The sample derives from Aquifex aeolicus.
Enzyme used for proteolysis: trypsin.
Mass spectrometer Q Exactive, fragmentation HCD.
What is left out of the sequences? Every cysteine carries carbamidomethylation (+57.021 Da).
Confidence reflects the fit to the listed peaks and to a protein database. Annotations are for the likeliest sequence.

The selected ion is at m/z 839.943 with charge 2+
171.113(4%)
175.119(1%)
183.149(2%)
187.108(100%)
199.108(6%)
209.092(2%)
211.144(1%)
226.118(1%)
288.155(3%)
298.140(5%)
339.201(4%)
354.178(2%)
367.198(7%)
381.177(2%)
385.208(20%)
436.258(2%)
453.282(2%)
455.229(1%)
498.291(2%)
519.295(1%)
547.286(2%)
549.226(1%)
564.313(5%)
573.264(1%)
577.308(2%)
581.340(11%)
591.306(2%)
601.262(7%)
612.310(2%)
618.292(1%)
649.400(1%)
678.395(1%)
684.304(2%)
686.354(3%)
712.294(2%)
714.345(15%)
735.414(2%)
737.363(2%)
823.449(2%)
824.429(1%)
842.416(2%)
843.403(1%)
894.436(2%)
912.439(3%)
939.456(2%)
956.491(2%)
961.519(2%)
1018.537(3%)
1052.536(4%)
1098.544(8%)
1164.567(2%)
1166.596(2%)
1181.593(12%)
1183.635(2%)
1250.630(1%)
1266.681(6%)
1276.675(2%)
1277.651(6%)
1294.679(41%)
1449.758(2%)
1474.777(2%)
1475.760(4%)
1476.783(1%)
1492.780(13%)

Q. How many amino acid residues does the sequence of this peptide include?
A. Number of residues: 16.

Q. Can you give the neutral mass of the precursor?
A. From (m/z − 1.00728) × 2 we get 1677.871 Da.

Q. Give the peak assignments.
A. 187.108 [y2 +PA], 288.155 [y3 +T], 385.208 [y4 +P], 498.291 [y5 +I], 1098.544 [y11], 453.282 [b4], 581.340 [b5 +Q], 678.395 [b6 +P], 735.414 [b7 +G], 961.519 [b9 +PE], 1018.537 [b10 +G], 1181.593 [b11 +Y], 591.306 [b11++], 1294.679 [b12 +I], 1492.780 [b14 +PT], 367.198 [y4-H2O], 226.118 [b2-NH3], 436.258 [b4-NH3], 564.313 [b5-NH3], 1164.567 [b11-NH3], 1276.675 [b12-H2O], 1277.651 [b12-NH3], 1474.777 [b14-H2O], 1475.760 [b14-NH3], 1266.681 [a12], 171.113 [int PT-CO], 183.149 [int PI-CO], 199.108 [int PT], 211.144 [int PI], 339.201 [int PIQ], 381.177 [int PGPE], 601.262 [int PGPEGY]

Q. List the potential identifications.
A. {"KNPIQPGPEGYIPTPA": "confident, 99%"}

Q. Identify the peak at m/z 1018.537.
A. m/z 1018.537 represents b10, namely the first 10 residues (KNPIQPGPEG), charge 1+.